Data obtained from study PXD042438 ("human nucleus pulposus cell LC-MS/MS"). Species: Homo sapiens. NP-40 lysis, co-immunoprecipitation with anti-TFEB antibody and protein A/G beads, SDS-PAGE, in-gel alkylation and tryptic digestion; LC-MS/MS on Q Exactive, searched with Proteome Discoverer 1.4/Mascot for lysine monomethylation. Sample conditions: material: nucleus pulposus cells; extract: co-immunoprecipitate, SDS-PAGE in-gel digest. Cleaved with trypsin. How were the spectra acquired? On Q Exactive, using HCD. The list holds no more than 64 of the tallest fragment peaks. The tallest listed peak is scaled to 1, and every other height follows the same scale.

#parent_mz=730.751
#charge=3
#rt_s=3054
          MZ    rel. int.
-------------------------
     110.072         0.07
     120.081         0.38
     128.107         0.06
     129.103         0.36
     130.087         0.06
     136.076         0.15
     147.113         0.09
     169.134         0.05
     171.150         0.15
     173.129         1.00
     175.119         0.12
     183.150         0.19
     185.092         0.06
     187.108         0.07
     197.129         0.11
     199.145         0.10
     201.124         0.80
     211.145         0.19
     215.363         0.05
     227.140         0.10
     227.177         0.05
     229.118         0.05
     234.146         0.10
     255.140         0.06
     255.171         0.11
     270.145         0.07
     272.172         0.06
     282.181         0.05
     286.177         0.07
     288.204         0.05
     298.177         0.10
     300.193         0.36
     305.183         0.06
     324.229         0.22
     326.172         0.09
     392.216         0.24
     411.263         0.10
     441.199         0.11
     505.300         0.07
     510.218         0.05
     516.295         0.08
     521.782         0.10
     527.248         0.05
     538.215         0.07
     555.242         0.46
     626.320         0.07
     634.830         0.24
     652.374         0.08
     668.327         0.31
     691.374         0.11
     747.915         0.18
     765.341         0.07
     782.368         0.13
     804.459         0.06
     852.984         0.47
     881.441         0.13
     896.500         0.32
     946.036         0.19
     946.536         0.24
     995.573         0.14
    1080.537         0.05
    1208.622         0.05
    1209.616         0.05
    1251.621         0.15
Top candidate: SIVVSPILIPENQRQPFPR [99%]
Modified residues: none
Theoretical neutral mass: 2189.2321 Da
Matched intensity: 66%
Bonds covered: 12 of 18
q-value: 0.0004
Protein match: Cadherin-13 (CDH13, P55290)
Protein positions: 139-157
Protein's organism: Homo sapiens
Precursor neutral mass: 2189.231 Da
Interpreted peaks: 173.13 (a2+); 201.12 (b2+); 852.98 (y14++); 120.08 (imm. F); 300.19 (b3+); 896.50 (y15++); 392.22 (y6-NH3++); 634.83 (y10++); 946.54 (y16++ isotope); 324.23 (internal-PIL); 183.15 (internal-PI-CO); 211.15 (internal-PI); 946.04 (y16++); 747.92 (y12++); 171.15 (internal-VV-CO); 1251.62 (y10-NH3+); 995.57 (y17++); 175.12 (y1+); 691.37 (y11++); 411.26 (internal-SPIL); 521.78 (y8++); 199.15 (internal-VV); 298.18 (internal-SPI); 516.30 (y4+); 187.11 (internal-VS); 286.18 (internal-VVS); 626.32 (y10-NH3++); 804.46 (y13++); 185.09 (internal-SP); 272.17 (y2+); 227.18 (internal-IL); 282.18 (b3-H2O+)